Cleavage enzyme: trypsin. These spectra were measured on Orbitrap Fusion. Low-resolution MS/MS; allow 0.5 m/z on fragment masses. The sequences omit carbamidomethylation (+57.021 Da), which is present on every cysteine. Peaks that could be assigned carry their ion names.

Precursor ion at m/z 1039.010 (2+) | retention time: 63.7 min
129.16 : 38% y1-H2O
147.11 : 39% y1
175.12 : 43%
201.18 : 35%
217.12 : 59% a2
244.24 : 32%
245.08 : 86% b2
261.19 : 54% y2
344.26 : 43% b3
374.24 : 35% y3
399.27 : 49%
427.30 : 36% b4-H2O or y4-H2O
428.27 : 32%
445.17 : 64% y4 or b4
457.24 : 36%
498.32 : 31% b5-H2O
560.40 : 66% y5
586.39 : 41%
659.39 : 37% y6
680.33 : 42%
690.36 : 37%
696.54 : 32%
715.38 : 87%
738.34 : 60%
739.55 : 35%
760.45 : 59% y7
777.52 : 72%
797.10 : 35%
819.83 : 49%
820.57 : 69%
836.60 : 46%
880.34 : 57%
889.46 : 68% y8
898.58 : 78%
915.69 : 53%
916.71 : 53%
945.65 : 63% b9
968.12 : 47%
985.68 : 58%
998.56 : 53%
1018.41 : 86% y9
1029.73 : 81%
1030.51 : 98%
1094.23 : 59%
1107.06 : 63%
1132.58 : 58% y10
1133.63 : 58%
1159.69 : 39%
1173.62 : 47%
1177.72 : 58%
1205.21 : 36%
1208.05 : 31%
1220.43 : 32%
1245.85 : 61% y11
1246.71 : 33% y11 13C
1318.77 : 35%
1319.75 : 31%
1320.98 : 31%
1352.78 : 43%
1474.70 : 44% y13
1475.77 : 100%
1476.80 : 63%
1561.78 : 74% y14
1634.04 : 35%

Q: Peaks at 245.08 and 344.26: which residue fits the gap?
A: Peak-to-peak difference 99.18; matches valine (V), residue mass 99.07.

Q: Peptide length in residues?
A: It contains 19 residues.

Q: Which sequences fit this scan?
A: MIVTASNDLNEETVDALNK
Conf.: high, 99%

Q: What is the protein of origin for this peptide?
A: Nicotinate phosphoribosyltransferase 1 (NAPRT1, Q8RWM2), residues 363 to 381; it is shared, with other genes numbering 1.

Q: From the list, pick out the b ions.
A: b2, b3 and b9.

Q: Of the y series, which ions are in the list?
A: y1, y2, y3, y5, y6, y7, y8, y9, y10, y11, y13 and y14.